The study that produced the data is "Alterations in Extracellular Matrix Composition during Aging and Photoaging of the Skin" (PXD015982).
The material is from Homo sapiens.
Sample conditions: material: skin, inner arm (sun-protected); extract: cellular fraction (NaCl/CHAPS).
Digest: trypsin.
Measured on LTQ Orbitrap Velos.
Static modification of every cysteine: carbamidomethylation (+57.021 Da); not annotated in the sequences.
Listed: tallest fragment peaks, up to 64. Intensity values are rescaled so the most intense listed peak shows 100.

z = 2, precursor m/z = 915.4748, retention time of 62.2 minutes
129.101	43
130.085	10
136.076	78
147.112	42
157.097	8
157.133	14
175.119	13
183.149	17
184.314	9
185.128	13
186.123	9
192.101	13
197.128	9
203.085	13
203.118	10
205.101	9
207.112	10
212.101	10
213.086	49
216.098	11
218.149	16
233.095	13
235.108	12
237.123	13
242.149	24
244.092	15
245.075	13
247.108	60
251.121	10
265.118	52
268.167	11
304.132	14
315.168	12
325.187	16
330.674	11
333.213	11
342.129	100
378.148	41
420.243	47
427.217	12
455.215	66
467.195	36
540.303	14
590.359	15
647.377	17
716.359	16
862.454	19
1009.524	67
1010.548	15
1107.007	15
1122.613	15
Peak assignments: y1-H2O = 129.101; y1-NH3 = 130.085; Imm-Y = 136.076; y1 = 147.112; int(AL-CO) = 157.133; int(AL) = 185.128; int(MA) = 203.085; int(TM-CO) = 205.101; int(FS-CO) = 207.112; int(SQ) = 216.098; int(TM) = 233.095; int(FS) = 235.108; a2 = 237.123; int(LQ) = 242.149; b2-H2O = 247.108; b2 = 265.118; int(TMA) = 304.132; int(GGIS) = 315.168; y3 = 333.213; b3-H2O = 378.148; y4 = 420.243; b4 = 467.195; y6 = 590.359; y7 = 647.377; y9 = 862.454; y10 = 1009.524; y11 = 1122.613
Candidate peptides:
1) YTMALQIFSQGGISSVK (confidence 99%)
Theoretical neutral mass: 1828.9393 Da
Precursor mass error: -2.3 ppm
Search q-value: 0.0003
Taxon: Homo sapiens
Residues the ladder does not order: Y1-T2, M3-A4, L5-Q6, S9-Q10, G12-I13, S15-V16